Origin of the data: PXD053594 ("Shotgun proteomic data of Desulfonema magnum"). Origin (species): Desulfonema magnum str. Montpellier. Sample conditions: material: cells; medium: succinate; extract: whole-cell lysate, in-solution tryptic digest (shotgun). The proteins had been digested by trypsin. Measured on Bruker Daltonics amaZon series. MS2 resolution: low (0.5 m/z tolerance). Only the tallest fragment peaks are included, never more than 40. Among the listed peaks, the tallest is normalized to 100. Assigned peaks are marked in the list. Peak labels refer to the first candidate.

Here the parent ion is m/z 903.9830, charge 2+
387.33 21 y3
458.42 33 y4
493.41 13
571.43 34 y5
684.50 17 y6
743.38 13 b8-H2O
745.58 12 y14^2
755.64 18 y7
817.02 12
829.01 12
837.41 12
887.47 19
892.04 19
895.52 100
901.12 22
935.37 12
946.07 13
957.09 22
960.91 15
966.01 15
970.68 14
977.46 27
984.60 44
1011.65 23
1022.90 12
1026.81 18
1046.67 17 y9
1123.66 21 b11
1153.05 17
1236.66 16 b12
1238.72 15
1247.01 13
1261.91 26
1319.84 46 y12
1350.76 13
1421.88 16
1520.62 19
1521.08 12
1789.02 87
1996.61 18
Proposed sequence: FGIAVGSEC[Carbamidomethyl]MAILAVIR (0.99)
PTMs: carbamidomethylation on C9; Error: -1.0 ppm; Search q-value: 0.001; From protein: Formate-tetrahydrofolate ligase (fhs, A0A975BTN9); Taxon: Desulfonema magnum; Order not shown by the fragments: F1-I3, A4-V5, G6-E8, C9-M10, V15-R17